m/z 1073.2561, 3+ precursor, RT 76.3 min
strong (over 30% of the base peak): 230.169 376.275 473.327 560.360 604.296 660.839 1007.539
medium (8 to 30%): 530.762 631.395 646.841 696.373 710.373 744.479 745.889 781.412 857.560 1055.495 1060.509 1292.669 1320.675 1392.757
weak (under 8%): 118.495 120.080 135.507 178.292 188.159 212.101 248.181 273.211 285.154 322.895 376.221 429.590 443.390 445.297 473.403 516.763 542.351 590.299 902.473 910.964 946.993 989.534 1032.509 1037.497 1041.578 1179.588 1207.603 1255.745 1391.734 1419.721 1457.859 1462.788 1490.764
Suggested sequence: (+229.16)-RGEESSGQFLVAATGTAAGGGGGLILASPK(+229.16)
Estimated probability: 0.90
Error: -1.4 ppm; Cleavages seen: 14 of 29; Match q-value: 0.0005; Protein: Sal-like protein 2 (Sall2, Q9QX96); Residues: 117-146; Observed mass: 3216.746 Da; Residues the ladder does not order: R1-Q8, T14-T16, G19-L24
Peak labels:
- imm F, 120.080
- intact tag, 230.169
- GGGL internal, 285.154
- y1, 376.275
- y2, 473.327
- b8^2+, 530.762
- y3-H2O, 542.351
- y3, 560.360
- b9^2+, 604.296
- y4, 631.395
- b10^2+, 660.839
- b11^2+, 710.373
- y5, 744.479
- b12^2+, 745.889
- b13^2+, 781.412
- y6, 857.560
- b16^2+, 910.964
- b8, 1060.509
- a9, 1179.588
- b9, 1207.603
- y12, 1255.745
- a10, 1292.669
- b10, 1320.675
- a11, 1391.734
- b11, 1419.721
- a12, 1462.788
- b12, 1490.764

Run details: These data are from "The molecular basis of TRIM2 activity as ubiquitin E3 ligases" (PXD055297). Organisms in this study: Homo sapiens and Mus musculus. Sample details: method: TMT isobaric labelling, high pH reversed-phase fractionation, nanoLC-MS/MS DDA; fraction: fraction 3. Proteins were cut into peptides with trypsin. Peptides were fragmented with HCD.